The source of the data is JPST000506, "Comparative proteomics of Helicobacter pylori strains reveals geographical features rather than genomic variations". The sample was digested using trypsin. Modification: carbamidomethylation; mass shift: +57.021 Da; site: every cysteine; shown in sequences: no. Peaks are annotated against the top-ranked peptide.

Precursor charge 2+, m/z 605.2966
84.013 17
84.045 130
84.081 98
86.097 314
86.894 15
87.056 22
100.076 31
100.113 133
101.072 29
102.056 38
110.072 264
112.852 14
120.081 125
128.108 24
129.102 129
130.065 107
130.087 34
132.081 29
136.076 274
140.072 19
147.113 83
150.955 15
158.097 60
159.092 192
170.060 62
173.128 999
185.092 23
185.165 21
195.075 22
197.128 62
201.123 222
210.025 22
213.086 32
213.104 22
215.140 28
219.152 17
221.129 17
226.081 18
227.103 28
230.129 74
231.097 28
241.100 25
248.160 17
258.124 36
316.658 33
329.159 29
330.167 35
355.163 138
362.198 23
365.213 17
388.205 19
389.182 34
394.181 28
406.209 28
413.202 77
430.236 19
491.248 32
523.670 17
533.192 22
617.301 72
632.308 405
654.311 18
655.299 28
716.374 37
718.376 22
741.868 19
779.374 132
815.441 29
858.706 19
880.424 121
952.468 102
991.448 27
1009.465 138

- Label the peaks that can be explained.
  147.113,y1 +K
406.209,y3 +QM
632.308,y5 +PE
316.658,y5^2
779.374,y6 +F
880.424,y7 +T
1009.465,y8 +E
201.123,b2 +SI
330.167,b3 +E
129.102,y1-18
130.087,y1-17
388.205,y3-18
389.182,y3-17
991.448,y8-18
413.202,b4-18
173.128,a2
213.086,int(ET-18)
227.103,int(PE)
231.097,int(ET)
355.163,int(PEQ)
491.248,int(IETF)
84.045,imm. E-18
84.081,imm. K-17
86.097,imm. L/I
101.072,imm. Q
102.056,imm. E
120.081,imm. F

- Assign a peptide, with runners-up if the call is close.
  SIETFPEQMK
Match confidence: near certain